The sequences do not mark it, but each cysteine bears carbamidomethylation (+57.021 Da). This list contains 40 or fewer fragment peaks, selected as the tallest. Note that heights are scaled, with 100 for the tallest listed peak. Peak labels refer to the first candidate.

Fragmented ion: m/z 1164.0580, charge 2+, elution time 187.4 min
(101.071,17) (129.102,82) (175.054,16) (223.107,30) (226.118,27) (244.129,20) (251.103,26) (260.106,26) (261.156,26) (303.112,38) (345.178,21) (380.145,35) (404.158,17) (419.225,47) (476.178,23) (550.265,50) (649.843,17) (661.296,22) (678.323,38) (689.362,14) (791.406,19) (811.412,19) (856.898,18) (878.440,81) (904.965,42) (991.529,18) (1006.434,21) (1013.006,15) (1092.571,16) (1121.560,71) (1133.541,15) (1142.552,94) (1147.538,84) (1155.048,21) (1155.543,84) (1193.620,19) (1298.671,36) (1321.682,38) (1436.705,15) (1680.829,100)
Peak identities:
261.156	y2 +NK
419.225	y4 +GT
550.265	y5 +M
678.323	y6 +Q
791.406	y7 +L
878.440	y8 +S
991.529	y9 +I
1092.571	y10 +T
1193.620	y11 +T
1321.682	y12 +Q
1436.705	y13 +D
1680.829	y15 +PF
904.965	y16^2 +K
1013.006	y18^2 +TD
175.054	b1 +(carb)-M
303.112	b2 +Q
404.158	b3 +T
1006.434	b8
129.102	y1-18
244.129	y2-17
345.178	y3-17
661.296	y6-17
1155.048	p-18^2
1155.543	p-17^2
260.106	int. QM
101.071	imm. Q
Putative peptide: (carb)-MQTDKPFDQTTISLQMGTNK
Chance of being right: 0.99
Modified residues: carbamylation on the N-terminus | Precursor error: +3.5 ppm | Bonds covered: 16 of 19 | Precursor neutral mass: 2326.101 Da | Order not fixed by the main ion series: P6-F7, G17-T18, N19-K20

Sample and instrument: The sample was taken from Homo sapiens. Proteins were subjected to digestion with trypsin. Fragmentation used: HCD.